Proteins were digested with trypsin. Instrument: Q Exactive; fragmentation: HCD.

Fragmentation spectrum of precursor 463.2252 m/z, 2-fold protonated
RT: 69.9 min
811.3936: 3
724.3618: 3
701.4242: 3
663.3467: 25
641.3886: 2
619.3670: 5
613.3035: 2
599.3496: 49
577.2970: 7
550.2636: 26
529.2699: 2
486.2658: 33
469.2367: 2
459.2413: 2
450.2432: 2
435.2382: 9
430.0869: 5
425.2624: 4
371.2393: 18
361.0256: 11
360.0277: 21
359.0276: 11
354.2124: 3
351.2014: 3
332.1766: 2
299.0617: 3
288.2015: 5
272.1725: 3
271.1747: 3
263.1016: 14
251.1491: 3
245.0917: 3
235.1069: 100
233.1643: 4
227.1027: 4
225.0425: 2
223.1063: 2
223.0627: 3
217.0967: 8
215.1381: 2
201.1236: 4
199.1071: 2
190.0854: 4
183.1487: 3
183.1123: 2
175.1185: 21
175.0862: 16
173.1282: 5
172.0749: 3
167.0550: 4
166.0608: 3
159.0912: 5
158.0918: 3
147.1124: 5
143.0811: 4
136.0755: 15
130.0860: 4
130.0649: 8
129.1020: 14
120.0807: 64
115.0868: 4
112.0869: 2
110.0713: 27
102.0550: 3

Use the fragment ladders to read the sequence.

A neutral mass of 924.436 Da follows from the precursor at m/z 463.2252 with charge 2+.

y ions in order from the C-terminus, measured from water plus a proton (19.018):
y1 175.1185: +156.1007 = R
y2 288.2015: +113.0830 = L/I
y3 435.2382: +147.0367 = M(+15.99)
y4 550.2636: +115.0254 = D
y5 663.3467: +113.0831 = L/I
Delta mass, final y ion to intact peptide (MH+): 262.10 = a gap that may be D + F, or M + M (this step gives no order)

Putting the steps together: [gap 262.10]LDM[+15.9949]LR. This is not a full sequence. L is written for L/I.

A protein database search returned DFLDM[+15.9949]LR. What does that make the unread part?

262.10 = DF (calculated 262.095)
Its calculated mass is 924.438 Da, and the precursor gives 924.436.

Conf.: 0.99
Interpreted peaks: 175.12 is y1, 288.20 is y2, 435.24 is y3, 550.26 is y4, 663.35 is y5, 332.18 is y5++, 263.10 is b2, 158.09 is y1-NH3, 271.17 is y2-NH3, 371.24 is y3-CH4SO, 486.27 is y4-CH4SO, 599.35 is y5-CH4SO, 245.09 is b2-H2O, 235.11 is a2, 112.09 is imm R-NH3, 120.08 is imm F